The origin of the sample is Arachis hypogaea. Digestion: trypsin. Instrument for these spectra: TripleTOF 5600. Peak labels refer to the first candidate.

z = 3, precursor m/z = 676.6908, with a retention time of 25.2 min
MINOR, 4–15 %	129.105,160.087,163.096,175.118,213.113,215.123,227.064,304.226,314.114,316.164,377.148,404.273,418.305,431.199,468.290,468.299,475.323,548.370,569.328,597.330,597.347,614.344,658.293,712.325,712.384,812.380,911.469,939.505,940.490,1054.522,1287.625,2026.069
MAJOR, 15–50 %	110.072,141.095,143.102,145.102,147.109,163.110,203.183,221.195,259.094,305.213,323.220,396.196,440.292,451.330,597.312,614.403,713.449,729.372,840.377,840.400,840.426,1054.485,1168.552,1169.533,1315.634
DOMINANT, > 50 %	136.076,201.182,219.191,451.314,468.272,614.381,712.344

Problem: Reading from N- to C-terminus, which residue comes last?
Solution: Lysine, i.e. K.

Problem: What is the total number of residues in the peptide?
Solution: Number of residues: 11.

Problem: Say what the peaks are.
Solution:
mz,ion
136.076,imm(Y)
305.213,cleaved tag
451.314,y1
468.272,b1
569.328,a2
597.312,b2
597.347,y2-NH3
614.381,y2
712.344,b3
713.449,y3
840.400,b4
1054.485,b6
1168.552,b7
1315.634,b8

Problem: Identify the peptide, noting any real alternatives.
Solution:
* (itraq8)-YEDQVDNFVYK(itraq8) 99%